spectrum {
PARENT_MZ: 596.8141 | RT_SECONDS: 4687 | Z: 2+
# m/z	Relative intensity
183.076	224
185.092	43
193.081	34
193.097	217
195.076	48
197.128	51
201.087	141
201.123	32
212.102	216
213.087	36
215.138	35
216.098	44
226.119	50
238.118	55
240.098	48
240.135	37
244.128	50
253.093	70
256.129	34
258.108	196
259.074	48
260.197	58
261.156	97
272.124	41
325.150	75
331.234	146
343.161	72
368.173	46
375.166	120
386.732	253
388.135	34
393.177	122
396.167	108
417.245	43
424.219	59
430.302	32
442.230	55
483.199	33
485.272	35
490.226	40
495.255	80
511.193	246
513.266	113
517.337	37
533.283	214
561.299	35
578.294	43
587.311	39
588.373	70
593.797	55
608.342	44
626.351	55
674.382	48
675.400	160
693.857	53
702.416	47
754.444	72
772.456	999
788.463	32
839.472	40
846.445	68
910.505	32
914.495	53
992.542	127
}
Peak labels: 183.076 (b(2)-H2O), 185.092 (internal PS), 201.087 (b(2)), 238.118 (internal PSA-H2O), 240.098 (b(3)-H2O), 256.129 (internal PSA), 258.108 (b(3)), 260.197 (y(2)), 331.234 (y(3)), 343.161 (internal PSAS), 386.732 (y(8) 2+), 430.302 (y(4)), 442.230 (internal PSASV), 513.266 (internal PSASVA), 517.337 (y(5)), 588.373 (y(6)), 675.400 (y(7)), 754.444 (y(8)-H2O), 772.456 (y(8)), 992.542 (y(10))
Top hit: EAGYPSASVALK (almost certain, 99%)
Modified residues: none; Elemental formula: C53H85N13O18; Mass error: +0.1 ppm; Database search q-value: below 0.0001; Source protein: CBS domain protein (CT2000, Q8KAZ8); Taxon: Chlorobaculum tepidum; Neutral mass: 1191.614 Da

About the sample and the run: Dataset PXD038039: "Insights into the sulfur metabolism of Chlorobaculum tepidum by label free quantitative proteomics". Species sampled: Chlorobaculum tepidum TLS. The sample: material: whole cell lysate; time: 40 hours post incubation. Enzyme used for proteolysis: trypsin. Ions fragmented via HCD.